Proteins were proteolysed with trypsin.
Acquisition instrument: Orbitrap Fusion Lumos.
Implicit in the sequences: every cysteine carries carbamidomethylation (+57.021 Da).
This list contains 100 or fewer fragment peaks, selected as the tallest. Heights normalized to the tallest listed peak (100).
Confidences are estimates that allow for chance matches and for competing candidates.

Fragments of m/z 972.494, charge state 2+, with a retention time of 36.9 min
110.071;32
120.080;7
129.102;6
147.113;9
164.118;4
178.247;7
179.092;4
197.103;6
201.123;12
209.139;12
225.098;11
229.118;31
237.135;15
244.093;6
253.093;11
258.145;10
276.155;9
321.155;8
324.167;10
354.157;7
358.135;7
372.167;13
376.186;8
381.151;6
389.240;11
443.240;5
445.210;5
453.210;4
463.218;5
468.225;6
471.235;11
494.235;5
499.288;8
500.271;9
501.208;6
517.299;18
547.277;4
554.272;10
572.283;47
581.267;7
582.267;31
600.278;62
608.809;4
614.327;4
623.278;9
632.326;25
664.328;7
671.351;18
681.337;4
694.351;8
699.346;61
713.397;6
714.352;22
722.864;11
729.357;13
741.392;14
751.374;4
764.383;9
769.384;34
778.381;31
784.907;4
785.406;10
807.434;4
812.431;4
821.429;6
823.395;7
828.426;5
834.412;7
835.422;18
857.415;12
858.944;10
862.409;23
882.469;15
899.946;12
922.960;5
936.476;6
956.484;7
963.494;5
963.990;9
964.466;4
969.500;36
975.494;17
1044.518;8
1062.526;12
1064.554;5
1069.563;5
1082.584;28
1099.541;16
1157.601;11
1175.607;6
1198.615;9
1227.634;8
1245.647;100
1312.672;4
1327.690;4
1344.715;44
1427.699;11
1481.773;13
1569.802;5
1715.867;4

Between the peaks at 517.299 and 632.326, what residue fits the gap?
Subtraction gives 115.027, which matches the residue mass of aspartate (D) (115.027).

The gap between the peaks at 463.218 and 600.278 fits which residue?
Observed difference: 137.060. Matching residue: histidine (H). Residue mass: 137.059.

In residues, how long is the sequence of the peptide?
Number of residues: 16.

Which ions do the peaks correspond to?
110.071	imm. H
120.080	imm. F
129.102	y1-H2O+
147.113	y1+
197.103	SH-CO internal
201.123	a2+
209.139	HV-CO internal
225.098	SH internal
229.118	b2+
237.135	HV internal
244.093	DQ internal
253.093	HD internal
258.145	y2-H2O+
276.155	y2+
324.167	SHV internal
354.157	FSH-H2O internal
372.167	FSH internal
376.186	b3+
381.151	HDQ internal
389.240	y3+
445.210	b4-H2O+
453.210	SLHD internal
463.218	b4+
471.235	FSHV internal
494.235	LHDQ internal
499.288	y4-H2O+
500.271	y4-NH3+
501.208	EFSH internal
517.299	y4+
572.283	a5+
582.267	b5-H2O+
600.278	b5+
614.327	y10-H2O++
632.326	y5+
671.351	a6+
681.337	b6-H2O+
699.346	b6+
714.352	b12++
741.392	y12++
751.374	y6-H2O+
769.384	y6+
778.381	b13++
784.907	y13++
834.412	a7+
862.409	b7+
882.469	y7+
922.960	y15++
963.494	prec-H2O++
963.990	prec-NH3++
969.500	y8+
975.494	b8+
1044.518	b9-H2O+
1062.526	b9+
1082.584	y9+
1157.601	b10-H2O+
1175.607	b10+
1227.634	y10-H2O+
1245.647	y10+
1312.672	b11+
1327.690	y11-NH3+
1344.715	y11+
1427.699	b12+
1481.773	y12+
1715.867	y14+

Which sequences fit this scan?
VEFSHVYLSLHDQLEK
Probability correct: 99%

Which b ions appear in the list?
b2, b3, b4, b5, b6, b7, b8, b9, b10, b11, b12 and b13.

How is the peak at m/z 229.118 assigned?
That peak, m/z 229.118, is b2+: the first 2 residues (VE), charge 1+.

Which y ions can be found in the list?
y1, y2, y3, y4, y5, y6, y7, y8, y9, y10, y11, y12, y13, y14 and y15.

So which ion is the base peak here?
Ion y10+ is the peak at m/z 1245.647: the last 10 residues (YLSLHDQLEK), charge 1+.